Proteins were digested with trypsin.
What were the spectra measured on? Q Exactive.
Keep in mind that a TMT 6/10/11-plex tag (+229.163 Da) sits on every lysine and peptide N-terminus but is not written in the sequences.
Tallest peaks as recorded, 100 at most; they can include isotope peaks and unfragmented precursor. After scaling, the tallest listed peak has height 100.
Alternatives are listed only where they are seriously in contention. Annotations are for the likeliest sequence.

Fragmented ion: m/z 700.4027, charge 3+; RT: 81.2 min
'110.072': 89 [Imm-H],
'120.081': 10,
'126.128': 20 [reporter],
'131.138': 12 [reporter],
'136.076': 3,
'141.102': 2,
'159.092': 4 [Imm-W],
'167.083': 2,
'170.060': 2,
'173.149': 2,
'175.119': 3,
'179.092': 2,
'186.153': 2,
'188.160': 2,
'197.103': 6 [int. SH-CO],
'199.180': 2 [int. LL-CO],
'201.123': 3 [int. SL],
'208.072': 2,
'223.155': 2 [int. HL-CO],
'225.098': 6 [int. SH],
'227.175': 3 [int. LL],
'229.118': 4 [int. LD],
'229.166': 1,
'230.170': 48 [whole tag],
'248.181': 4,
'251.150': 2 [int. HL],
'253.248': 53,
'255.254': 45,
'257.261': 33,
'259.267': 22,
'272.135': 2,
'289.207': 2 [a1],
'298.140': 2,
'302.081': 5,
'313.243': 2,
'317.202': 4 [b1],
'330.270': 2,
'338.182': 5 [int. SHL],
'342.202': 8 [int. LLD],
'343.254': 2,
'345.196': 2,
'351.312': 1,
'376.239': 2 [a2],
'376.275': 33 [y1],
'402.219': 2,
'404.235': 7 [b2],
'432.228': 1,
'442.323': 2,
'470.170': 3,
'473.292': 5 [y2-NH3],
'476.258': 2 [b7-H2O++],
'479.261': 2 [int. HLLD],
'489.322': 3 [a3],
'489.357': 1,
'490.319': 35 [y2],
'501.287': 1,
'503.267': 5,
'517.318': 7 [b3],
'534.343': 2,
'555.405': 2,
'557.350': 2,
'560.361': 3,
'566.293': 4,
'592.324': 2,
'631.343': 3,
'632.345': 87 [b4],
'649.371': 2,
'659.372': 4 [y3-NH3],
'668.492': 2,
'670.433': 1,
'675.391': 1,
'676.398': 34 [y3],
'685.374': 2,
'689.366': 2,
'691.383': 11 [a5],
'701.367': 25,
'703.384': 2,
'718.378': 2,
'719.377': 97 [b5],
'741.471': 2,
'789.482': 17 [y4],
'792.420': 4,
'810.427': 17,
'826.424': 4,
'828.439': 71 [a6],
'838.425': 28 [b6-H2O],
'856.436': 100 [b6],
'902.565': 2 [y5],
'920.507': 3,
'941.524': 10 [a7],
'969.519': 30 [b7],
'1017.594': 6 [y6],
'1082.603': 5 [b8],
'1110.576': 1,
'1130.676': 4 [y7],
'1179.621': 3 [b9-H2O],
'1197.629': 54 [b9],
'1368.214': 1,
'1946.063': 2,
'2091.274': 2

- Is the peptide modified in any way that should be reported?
  No modification to report.

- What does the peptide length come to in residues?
  14 residues long.

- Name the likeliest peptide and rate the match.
  SSLDSHLLDLLWNK, 99%

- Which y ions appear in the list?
  y1, y2, y3, y4, y5, y6 and y7.

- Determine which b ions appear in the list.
  b1, b2, b3, b4, b5, b6, b7, b8 and b9.

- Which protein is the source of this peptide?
  Proteasome regulatory particle subunit RPN11 (KIW84_050903, A0A9D4WMK4, Pisum sativum), residues 235 to 248.

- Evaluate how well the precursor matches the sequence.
  m/z (calc) = 700.4016; error = +1.6 ppm.